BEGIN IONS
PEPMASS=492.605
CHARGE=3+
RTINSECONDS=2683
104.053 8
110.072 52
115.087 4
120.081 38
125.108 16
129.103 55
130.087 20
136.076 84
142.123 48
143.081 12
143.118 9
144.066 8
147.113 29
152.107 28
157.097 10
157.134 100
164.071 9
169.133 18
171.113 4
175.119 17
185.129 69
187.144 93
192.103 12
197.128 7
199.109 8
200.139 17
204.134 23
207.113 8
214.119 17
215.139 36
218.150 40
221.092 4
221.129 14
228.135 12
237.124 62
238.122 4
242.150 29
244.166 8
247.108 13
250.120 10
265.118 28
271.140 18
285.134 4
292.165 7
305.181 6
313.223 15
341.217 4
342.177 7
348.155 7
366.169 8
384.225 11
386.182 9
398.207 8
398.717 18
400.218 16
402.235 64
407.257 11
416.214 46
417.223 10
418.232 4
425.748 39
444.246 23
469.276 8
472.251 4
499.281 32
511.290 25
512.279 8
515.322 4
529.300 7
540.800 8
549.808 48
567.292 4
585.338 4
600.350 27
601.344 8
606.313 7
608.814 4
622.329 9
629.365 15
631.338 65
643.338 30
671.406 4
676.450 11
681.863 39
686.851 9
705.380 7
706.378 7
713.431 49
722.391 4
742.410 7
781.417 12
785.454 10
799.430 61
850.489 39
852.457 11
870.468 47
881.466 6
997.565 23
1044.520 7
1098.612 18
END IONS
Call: LTYTFHLRPEAK
Estimated confidence: 0.99
Modifications: none | Bonds covered: 10 of 11 | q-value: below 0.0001 | Measured neutral mass: 1474.793 Da | Order not shown by the fragments: P9-E10
Marked peaks: imm(H) at 110.07; imm(F) at 120.08; y(1)-H2O at 129.10; y(1)-NH3 at 130.09; imm(Y) at 136.08; y(1) at 147.11; a(2) at 187.14; b(2)-H2O at 197.13; y(2)-H2O at 200.14; b(2) at 215.14; y(2) at 218.15; y(5)-NH3^2 at 292.17; internal-TYT-H2O at 348.16; internal-TYT at 366.17; internal-TFH at 386.18; y(7)^2 at 425.75; y(4) at 444.25; y(8)^2 at 499.28; y(9)-H2O^2 at 540.80; y(9)^2 at 549.81; y(5) at 600.35; y(10)-H2O^2 at 622.33; y(10)^2 at 631.34; y(11)^2 at 681.86; y(6) at 713.43; y(7) at 850.49; y(8) at 997.57; y(9) at 1098.61

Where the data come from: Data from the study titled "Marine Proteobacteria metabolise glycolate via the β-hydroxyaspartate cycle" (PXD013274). The sample was taken from Paracoccus denitrificans PD1222. Mid-exponential cells in minimal medium with succinate or glycolate; SDS lysis with heat and sonication, TCEP reduction, iodoacetamide alkylation, SP3 cleanup, trypsin digestion, C18 desalting; LC-MS/MS on Q Exactive. Recorded for this sample: strain: PD1222; material: cells; time: mid-exponential phase; extract: SDS lysate, tryptic peptides (SP3). Protease used: trypsin. These spectra were measured on Q Exactive.